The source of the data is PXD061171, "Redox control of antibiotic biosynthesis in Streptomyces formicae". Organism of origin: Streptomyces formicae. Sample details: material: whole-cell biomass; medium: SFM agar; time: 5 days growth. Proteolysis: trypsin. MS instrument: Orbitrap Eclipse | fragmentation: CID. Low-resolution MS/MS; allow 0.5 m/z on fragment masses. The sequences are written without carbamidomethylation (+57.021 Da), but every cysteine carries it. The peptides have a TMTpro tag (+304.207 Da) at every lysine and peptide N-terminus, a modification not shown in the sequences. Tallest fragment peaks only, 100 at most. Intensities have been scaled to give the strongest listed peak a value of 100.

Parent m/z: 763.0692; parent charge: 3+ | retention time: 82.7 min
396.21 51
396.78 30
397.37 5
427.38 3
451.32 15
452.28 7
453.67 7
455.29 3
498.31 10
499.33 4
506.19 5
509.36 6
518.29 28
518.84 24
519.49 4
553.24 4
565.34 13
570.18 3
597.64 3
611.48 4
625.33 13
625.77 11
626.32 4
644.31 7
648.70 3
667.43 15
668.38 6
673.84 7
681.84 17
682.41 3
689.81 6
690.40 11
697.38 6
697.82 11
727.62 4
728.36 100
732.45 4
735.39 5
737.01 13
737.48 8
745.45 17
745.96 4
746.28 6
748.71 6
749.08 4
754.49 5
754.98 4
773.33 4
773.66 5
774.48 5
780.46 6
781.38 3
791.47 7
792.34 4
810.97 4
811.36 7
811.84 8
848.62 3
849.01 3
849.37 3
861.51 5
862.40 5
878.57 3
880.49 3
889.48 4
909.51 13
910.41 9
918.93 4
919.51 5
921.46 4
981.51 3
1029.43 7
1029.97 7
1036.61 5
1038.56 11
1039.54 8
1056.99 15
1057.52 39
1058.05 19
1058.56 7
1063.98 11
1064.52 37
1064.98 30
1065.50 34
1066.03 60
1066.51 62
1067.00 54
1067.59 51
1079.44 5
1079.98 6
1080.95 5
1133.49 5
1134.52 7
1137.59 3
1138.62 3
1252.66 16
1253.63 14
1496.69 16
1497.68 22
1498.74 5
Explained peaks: 791.47 y6; 396.21 y6^2+; 518.29 y8^2+ +ED; 625.33 y10^2+ +VD; 754.49 y12^2+ +EE; 810.97 y13^2+ +L; 553.24 b2 +FT; 667.43 b3 +N; 780.46 b4 +L; 909.51 b5 +E; 1038.56 b6 +E; 1137.59 b7 +V; 1252.66 b8 +D; 1496.69 b10 +ED; 1057.52 b15^2+; 498.31 y4-17; 745.45 y12-18^2+; 499.33 y4-17 isotope; 668.38 b3 isotope; 781.38 b4 isotope; 792.34 y6 isotope; 910.41 b5 isotope; 1039.54 b6 isotope; 1253.63 b8 isotope
Peptide call: FTNLEEVDEDYIALRR
Est. probability: 99%
Modifications: only the fixed ones; Chemical formula: C95[13C]7H160N24[15N]2O33; Precursor mass error: +1.8 ppm; Matched intensity: 25%; Cleavages seen: 9 of 15; From protein: Putative cytochrome P450 hydroxylase (KY5_2597, A0A291Q7Z9); Protein positions: 78-93; Taxon: Streptomyces formicae